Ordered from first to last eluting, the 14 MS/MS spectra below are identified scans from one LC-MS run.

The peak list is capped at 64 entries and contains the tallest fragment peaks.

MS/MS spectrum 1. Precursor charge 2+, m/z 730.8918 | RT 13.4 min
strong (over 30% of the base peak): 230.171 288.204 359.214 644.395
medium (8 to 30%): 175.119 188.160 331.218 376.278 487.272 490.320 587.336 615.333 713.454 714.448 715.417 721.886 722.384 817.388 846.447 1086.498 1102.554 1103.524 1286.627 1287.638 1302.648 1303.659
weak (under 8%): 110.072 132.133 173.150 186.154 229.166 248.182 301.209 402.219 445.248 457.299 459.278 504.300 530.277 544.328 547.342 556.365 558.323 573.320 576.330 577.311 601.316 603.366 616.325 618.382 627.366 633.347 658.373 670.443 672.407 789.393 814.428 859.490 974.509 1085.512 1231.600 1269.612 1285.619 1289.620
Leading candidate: (tmt)-EQQDSPGNK(tmt) [99%]
Monoisotopic mass: 1459.7673 Da
Precursor mass error: +1.2 ppm
Cleavages seen: 7 of 8
Protein: Alpha-2-antiplasmin (SERPINF2, P08697)
Assignments:
cleaved tag	230.171
y4	644.395
b1	359.214
y1	376.278
b2	487.272
b5	817.388
a1	331.218
precursor-NH3 2+	722.384
y6	846.447
b3	615.333
a3	587.336
y8	1102.554
precursor-H2O 2+	721.886
y2	490.320
a5	789.393
y3	547.342
a2	459.278
b8	1085.512
y7	974.509
y4-NH3	627.366

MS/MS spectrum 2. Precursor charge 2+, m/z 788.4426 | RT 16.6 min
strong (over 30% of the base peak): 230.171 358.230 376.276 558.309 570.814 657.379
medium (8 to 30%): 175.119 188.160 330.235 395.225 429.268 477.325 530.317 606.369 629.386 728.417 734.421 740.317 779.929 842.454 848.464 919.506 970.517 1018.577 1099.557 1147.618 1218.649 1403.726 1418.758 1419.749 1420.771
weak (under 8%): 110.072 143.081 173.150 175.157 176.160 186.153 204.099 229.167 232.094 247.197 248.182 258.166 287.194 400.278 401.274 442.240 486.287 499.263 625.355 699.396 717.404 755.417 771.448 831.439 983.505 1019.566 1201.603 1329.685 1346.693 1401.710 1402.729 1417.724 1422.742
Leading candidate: (tmt)-QAEVANQETK(tmt) [99%]
Monoisotopic mass: 1574.8670 Da
Precursor mass error: +2.3 ppm
Cleavages seen: 9 of 9
Protein: Non-histone chromosomal protein HMG-14 (HMGN1, P05114)
Assignments:
cleaved tag	230.171
b3	558.309
b1	358.230
b4	657.379
y1	376.276
y2	477.325
y6	919.506
b2	429.268
a1	330.235
b5	728.417
y9	1218.649
y5	848.464
y3	606.369
precursor-NH3 2+	779.929
b6	842.454
a3	530.317
b7	970.517
y4	734.421
y7	1018.577
b8	1099.557
y8	1147.618
a4	629.386
y4-NH3	717.404
a2	401.274
y5-NH3	831.439

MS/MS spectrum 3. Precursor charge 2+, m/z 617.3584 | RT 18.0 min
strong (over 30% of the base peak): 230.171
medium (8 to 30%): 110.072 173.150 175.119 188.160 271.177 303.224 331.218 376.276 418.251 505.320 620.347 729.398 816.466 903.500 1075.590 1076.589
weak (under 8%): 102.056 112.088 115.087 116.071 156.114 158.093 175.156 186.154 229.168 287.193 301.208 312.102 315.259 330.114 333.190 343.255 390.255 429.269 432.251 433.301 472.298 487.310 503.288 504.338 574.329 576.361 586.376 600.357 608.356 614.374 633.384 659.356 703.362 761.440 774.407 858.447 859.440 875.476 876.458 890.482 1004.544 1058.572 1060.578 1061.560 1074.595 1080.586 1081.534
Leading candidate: (tmt)-TSPVDEK(tmt) [98%]
Monoisotopic mass: 1232.7018 Da
Precursor mass error: +0.4 ppm
Cleavages seen: 5 of 6
Protein: Angiotensinogen (AGT, P01019)
Assignments:
cleaved tag	230.171
y1	376.276
b5	729.398
y2	505.320
b1	331.218
y5	816.466
b2	418.251
y6	903.500
y3	620.347
a1	303.224
a2	390.255
b6	858.447
Imm-E	102.056
b4	614.374
precursor-H2O 2+	608.356
a4	586.376
a3	487.310

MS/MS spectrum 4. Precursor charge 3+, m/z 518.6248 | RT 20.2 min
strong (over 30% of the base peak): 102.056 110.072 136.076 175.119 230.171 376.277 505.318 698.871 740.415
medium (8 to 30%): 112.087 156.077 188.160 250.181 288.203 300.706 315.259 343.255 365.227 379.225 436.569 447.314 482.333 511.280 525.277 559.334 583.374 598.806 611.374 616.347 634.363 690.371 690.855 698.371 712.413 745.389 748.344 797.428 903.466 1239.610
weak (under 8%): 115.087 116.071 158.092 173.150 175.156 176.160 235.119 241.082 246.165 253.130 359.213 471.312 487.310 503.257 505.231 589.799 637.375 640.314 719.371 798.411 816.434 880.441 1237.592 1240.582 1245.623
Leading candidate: (tmt)-IREEYEEK(tmt) [99%]
Monoisotopic mass: 1552.8503 Da
Precursor mass error: +1.5 ppm
Cleavages seen: 6 of 7
Protein: GTPase IMAP family member 4 (GIMAP4, Q9NUV9)
Assignments:
cleaved tag	230.171
Imm-Y	136.076
y1	376.277
Imm-E	102.056
y2	505.318
b4-NH3	740.415
y3	634.363
b3-NH3	611.374
b2-NH3	482.333
b1	343.255
y4	797.428
b4 2+	379.225
Imm-R-NH3	112.087
y3-H2O	616.347
a1	315.259
b2 2+	250.181
b6 2+	525.277
b7 2+	589.799
y2-H2O	487.310

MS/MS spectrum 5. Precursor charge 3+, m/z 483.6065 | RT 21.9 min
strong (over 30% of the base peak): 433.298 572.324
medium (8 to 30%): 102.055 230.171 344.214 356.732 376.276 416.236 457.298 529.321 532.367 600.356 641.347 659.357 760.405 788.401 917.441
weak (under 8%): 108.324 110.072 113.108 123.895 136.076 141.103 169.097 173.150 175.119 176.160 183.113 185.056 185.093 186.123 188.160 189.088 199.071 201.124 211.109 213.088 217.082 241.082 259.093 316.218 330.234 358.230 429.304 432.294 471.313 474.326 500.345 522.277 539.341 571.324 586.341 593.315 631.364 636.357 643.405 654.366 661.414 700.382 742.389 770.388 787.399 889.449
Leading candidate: (tmt)-NIDSEEVGK(tmt) [99%]
Monoisotopic mass: 1447.7924 Da
Precursor mass error: +3.6 ppm
Cleavages seen: 8 of 8
Protein: Collagen alpha-3(VI) chain (COL6A3, P12111)
Assignments:
y2	433.298
b3	572.324
Imm-E	102.055
cleaved tag	230.171
b5	788.401
y1	376.276
y3	532.367
b1	344.214
b4	659.357
b6	917.441
a5	760.405
b2	457.298
b4-H2O	641.347
a2	429.304
a6	889.449
y4	661.414
int(EE-H2O)	241.082
b5-H2O	770.388
a4	631.364
y4-H2O	643.405
int(SE)	217.082
a1	316.218
int(SE-H2O)	199.071
int(SE-CO)	189.088
int(EE)	259.093

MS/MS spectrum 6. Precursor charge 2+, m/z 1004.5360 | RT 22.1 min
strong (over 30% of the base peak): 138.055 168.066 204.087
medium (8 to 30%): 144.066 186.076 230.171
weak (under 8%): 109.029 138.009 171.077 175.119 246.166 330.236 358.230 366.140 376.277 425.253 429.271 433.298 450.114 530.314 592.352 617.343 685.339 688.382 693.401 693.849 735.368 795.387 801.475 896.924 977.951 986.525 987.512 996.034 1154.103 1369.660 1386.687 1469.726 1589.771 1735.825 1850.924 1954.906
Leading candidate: (tmt)-QATSALQQEETSEK(tmt) [90%]
Monoisotopic mass: 2007.0526 Da
Precursor mass error: +2.4 ppm
Cleavages seen: 9 of 13
Protein: Myomesin-1 (MYOM1, P52179)
Assignments:
cleaved tag	230.171
y1	376.277
b1	358.230
b5	688.382
y4	693.401
b6	801.475
b4	617.343
b3	530.314
b2	429.271
y3	592.352
a1	330.236

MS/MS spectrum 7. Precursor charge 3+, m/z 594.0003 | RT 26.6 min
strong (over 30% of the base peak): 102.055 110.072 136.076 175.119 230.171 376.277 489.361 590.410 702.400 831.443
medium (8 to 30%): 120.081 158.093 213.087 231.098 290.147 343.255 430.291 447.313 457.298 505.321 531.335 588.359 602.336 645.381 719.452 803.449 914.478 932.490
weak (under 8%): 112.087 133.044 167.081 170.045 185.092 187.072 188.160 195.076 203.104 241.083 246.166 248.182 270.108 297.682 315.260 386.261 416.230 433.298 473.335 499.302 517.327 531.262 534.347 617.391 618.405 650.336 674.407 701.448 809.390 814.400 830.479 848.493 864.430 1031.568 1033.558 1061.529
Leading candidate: (tmt)-ISTGGGETEETLK(tmt) [99%]
Monoisotopic mass: 1778.9668 Da
Precursor mass error: +6.9 ppm
Cleavages seen: 12 of 12
Protein: Periostin (POSTN, Q15063)
Assignments:
y1	376.277
cleaved tag	230.171
Imm-E	102.055
y2	489.361
b7	831.443
y3	590.410
b6	702.400
b5	645.381
int(ET-H2O)	213.087
y4	719.452
a7	803.449
b1	343.255
b4	588.359
b8-H2O	914.478
int(ET)	231.098
b8	932.490
b3	531.335
b2	430.291
a1	315.260
y4-H2O	701.448
int(GE)	187.072
int(ET-CO)	203.104
b9	1061.529
y5	848.493
y5-H2O	830.479
a6	674.407

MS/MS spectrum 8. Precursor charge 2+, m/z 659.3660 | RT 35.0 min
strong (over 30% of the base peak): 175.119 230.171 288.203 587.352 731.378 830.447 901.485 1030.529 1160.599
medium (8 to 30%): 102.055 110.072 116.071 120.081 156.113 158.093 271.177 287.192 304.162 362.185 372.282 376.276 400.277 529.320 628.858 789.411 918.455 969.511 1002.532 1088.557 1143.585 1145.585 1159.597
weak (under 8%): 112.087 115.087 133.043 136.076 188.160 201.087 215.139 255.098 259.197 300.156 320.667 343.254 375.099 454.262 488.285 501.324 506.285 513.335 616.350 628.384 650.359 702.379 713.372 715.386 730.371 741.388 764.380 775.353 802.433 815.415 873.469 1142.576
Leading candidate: (tmt)-GLESDVAELR [99%]
Monoisotopic mass: 1316.7139 Da
Precursor mass error: +2.7 ppm
Cleavages seen: 9 of 9
Protein: Lamin-B2 (LMNB2, Q03252)
Assignments:
y2	288.203
b5	731.378
y1	175.119
y5	587.352
cleaved tag	230.171
b8	1030.529
b7	901.485
b6	830.447
y2-NH3	271.177
b3	529.320
y1-NH3	158.093
Imm-E	102.055
y7	789.411
b1	287.192
b2	400.277
a2	372.282
y8	918.455
a8	1002.532
b4	616.350
Imm-R-NH3	112.087
int(AE)	201.087
precursor-H2O 2+	650.359
y4	488.285
a3	501.324
b5-H2O	713.372
a1	259.197
y6	702.379
int(VAE)	300.156

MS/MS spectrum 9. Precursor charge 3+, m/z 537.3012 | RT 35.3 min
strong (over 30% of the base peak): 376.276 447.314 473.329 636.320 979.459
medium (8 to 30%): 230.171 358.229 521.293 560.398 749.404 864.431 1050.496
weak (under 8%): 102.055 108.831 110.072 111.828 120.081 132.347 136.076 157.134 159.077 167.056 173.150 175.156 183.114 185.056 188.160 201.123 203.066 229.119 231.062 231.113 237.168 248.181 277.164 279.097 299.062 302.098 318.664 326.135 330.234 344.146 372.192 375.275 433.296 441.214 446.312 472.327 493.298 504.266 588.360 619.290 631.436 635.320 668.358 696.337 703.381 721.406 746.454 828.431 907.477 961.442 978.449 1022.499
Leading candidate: (tmt)-QYDIDDAIAK(tmt) [99%]
Monoisotopic mass: 1608.8765 Da
Precursor mass error: +3.3 ppm
Cleavages seen: 9 of 9
Protein: Plectin (PLEC, Q15149)
Assignments:
y2	447.314
b3	636.320
b6	979.459
y1	376.276
cleaved tag	230.171
y3	560.398
b1	358.229
b7	1050.496
b2	521.293
b5	864.431
b4	749.404
Imm-Y	136.076
int(DI)	229.119
int(DID)	344.146
int(DD)	231.062
a1	330.234
int(DI-CO)	201.123
y4	631.436
b6-H2O	961.442
a7	1022.499
int(DD-CO)	203.066
a2	493.298
int(YD)	279.097
b2-NH3	504.266
int(DDA)	302.098
b3-NH3	619.290
a4	721.406

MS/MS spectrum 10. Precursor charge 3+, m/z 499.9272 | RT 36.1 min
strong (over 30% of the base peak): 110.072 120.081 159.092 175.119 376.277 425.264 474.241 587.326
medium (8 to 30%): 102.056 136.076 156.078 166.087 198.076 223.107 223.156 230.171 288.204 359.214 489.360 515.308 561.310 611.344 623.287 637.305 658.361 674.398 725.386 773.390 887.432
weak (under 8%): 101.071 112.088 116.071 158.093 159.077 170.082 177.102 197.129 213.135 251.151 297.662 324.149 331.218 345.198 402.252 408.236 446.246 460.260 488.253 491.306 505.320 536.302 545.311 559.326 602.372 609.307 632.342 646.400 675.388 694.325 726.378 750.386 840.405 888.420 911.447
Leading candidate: (tmt)-EDLADNWHIR [99%]
Monoisotopic mass: 1496.7575 Da
Precursor mass error: +1.5 ppm
Cleavages seen: 9 of 9
Protein: Chitobiosyldiphosphodolichol beta-mannosyltransferase (ALG1, Q9BT22)
Assignments:
b2	474.241
Imm-H	110.072
Imm-W	159.092
y3	425.264
y1	175.119
b3	587.326
cleaved tag	230.171
y2	288.204
b5	773.390
y4	611.344
Imm-E	102.056
b4	658.361
b1	359.214
y5	725.386
int(HI-CO)	223.156
b6	887.432
y6	840.405
a1	331.218
int(HI)	251.151
y4-NH3 2+	297.662
y3-NH3	408.236
a3	559.326
int(WH)	324.149
y1-NH3	158.093
Imm-R-NH3	112.088
y3 2+	213.135
a2	446.246
y7	911.447

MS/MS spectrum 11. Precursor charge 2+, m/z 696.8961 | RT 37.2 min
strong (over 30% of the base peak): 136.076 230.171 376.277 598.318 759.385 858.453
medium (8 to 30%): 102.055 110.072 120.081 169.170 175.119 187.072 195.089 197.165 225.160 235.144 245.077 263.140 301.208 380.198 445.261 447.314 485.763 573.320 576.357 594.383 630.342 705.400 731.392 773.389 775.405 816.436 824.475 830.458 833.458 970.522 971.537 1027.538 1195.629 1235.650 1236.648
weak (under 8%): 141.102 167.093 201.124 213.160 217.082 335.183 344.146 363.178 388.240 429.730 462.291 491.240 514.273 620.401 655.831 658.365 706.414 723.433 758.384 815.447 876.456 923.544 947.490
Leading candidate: (tmt)-AIEDDLMK(tmt) [90%]
Monoisotopic mass: 1391.7736 Da
Precursor mass error: +2.9 ppm
Cleavages seen: 4 of 7
Protein: Filamin A-interacting protein 1-like (FILIP1L, Q4L180)
Assignments:
cleaved tag	230.171
y1	376.277
Imm-E	102.055
b5	773.389
b1	301.208
b4	658.365
y3	620.401

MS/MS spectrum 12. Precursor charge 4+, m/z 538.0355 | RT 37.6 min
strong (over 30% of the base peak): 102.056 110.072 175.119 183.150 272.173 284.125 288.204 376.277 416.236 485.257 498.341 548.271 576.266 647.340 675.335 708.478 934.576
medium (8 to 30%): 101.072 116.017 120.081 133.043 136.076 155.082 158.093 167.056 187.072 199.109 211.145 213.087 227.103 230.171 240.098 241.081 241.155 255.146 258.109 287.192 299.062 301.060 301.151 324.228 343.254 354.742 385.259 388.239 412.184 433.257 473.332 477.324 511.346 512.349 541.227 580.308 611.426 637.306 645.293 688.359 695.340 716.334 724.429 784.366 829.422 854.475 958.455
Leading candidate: (tmt)-GEC(cam)VPGEQEPEPILIPR [99%]
Monoisotopic mass: 2148.1088 Da
Precursor mass error: +1.9 ppm
Cleavages seen: 12 of 16
Protein: Protein AMBP (AMBP, P02760)
Assignments:
b3	576.266
y4	498.341
y6	708.478
b4	675.335
y1	175.119
a3	548.271
b2	416.236
Imm-E	102.056
y8	934.576
a4	647.340
y2	272.173
int(PGE)	284.125
cleaved tag	230.171
int(PGEQE)	541.227
y2-NH3	255.146
int(PGEQ)	412.184
y5	611.426
int(PIL)	324.228
y3	385.259
Imm-C(cam)	133.043
a2	388.239
Imm-Q	101.072
y6 2+	354.742
b1	287.192
b7	958.455
y1-NH3	158.093

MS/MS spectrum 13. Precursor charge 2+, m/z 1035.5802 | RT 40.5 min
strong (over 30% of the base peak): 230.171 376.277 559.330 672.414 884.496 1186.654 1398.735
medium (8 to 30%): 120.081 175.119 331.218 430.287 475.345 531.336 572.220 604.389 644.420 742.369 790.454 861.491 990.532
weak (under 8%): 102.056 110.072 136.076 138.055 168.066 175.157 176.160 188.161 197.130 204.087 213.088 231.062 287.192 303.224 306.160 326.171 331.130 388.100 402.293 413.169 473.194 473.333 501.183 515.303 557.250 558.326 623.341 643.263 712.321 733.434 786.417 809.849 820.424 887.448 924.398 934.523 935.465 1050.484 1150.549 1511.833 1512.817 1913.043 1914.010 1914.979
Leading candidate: (tmt)-TVEIPDPVEAGEEVK(tmt) [90%]
Monoisotopic mass: 2069.1298 Da
Precursor mass error: +7.7 ppm
Cleavages seen: 12 of 14
Protein: Protein-glutamine gamma-glutamyltransferase 2 (TGM2, P21980)
Assignments:
b3	559.330
y9	1186.654
b4	672.414
cleaved tag	230.171
y1	376.277
y11	1398.735
b6	884.496
b1	331.218
b2	430.287
y6	861.491
y5	790.454
a3	531.336
y7	990.532
y2	475.345
a4	644.420
y3	604.389
a2	402.293
y4	733.434
int(PD)	213.088
a1	303.224
int(IPD)	326.171
Imm-E	102.056
int(PV)	197.130

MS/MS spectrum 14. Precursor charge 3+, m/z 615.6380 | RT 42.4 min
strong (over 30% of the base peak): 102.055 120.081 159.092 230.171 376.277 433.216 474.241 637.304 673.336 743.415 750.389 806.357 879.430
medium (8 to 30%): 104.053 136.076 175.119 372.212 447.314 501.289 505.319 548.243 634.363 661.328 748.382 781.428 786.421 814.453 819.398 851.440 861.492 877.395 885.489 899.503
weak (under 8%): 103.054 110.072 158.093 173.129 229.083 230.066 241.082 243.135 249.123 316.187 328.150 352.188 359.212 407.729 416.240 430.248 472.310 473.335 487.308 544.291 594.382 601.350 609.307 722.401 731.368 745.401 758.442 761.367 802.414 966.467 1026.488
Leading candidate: (tmt)-EDYIEFASLDGSNR [99%]
Monoisotopic mass: 1843.8791 Da
Precursor mass error: +7.1 ppm
Cleavages seen: 10 of 13
Protein: Prolow-density lipoprotein receptor-related protein 1 (LRP1, Q07954)
Assignments:
Imm-F	120.081
b5	879.430
b3	637.304
y4	433.216
cleaved tag	230.171
b2	474.241
Imm-E	102.055
b4	750.389
y5	548.243
Imm-Y	136.076
y1	175.119
y8	819.398
a5	851.440
y6	661.328
a3	609.307
b1	359.212
y1-NH3	158.093
y9	966.467
Probably mixed in: (tmt)-EAALEAAVLNK(tmt)EE [z=3] - b2 430.248, b3 501.289, y3 634.363, b5 743.415, b6 814.453, y5 861.492, b7 885.489

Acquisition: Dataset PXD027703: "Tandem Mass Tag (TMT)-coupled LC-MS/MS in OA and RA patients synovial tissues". Sample organism: Homo sapiens. Digestion enzyme: trypsin. Fragment spectra were generated by HCD and measured on Q Exactive.